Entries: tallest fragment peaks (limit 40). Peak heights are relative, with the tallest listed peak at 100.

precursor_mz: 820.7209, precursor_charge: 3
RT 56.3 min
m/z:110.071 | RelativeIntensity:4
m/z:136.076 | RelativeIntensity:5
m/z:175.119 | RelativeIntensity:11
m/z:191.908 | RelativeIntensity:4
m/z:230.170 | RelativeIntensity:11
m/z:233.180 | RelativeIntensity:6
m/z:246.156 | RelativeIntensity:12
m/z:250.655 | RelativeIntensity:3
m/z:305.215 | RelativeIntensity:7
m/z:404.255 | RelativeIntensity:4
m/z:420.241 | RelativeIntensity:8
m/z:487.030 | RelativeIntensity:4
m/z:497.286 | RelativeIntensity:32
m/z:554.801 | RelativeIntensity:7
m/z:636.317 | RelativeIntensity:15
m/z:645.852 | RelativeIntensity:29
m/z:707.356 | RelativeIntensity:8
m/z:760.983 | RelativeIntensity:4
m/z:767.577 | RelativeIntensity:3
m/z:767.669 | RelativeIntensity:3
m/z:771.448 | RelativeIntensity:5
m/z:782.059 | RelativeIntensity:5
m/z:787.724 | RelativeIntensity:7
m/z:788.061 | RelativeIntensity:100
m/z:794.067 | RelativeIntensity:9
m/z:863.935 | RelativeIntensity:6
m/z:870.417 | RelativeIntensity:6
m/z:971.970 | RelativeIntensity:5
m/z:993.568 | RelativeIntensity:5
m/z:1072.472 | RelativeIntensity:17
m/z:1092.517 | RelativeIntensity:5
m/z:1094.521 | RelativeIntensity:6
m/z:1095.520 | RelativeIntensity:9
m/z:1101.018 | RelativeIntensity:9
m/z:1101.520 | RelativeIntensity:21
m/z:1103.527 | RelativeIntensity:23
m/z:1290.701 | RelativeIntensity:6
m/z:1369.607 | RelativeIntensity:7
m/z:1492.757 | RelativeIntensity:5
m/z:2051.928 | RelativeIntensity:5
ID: [+304.2071]-DTDAYSDLS[+79.9663]DGEK[+304.2071]EAR
Estimated probability: 0.99
Mods: a TMTpro tag on the N-terminus, phosphorylation on S9 and a TMTpro tag on K13 | Elemental formula: C87[13C]14H161N22[15N]4O42P | Error: +2.4 ppm | Matched intensity: 67% | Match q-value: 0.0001 | From protein: Protein FAM131B (Fam131b, Q3TY60) | Location: 109-124 | Species: Mus musculus | Neutral mass: 2459.141 Da | Order not fixed by the main ion series: T2-D3, S6-D7, L8-S9, G11-E12, K13-E14
Fragment annotation:
m/z 136.08: immonium Y
m/z 175.12: y1
m/z 246.16: y2
m/z 305.22: tag ion
m/z 404.26: y4++
m/z 420.24: b1
m/z 497.29: y6++
m/z 554.80: y7++
m/z 636.32: b3
m/z 645.85: y9-H3PO4++
m/z 707.36: b4
m/z 788.06: parent-H3PO4+++
m/z 863.94: y13-H3PO4++
m/z 870.42: b5
m/z 971.97: y15-H3PO4++
m/z 993.57: y6
m/z 1072.47: b7
m/z 1290.70: y9-H3PO4
m/z 1369.61: b10-H3PO4
m/z 1492.76: y11-H3PO4

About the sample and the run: The specimen is from Mus musculus. The sample: material: whole brain; time: postnatal day 21; extract: phosphopeptide immunoaffinity enrichment. Protease: trypsin. The peptide ions were fragmented by HCD; the mass spectrometer was Orbitrap Fusion.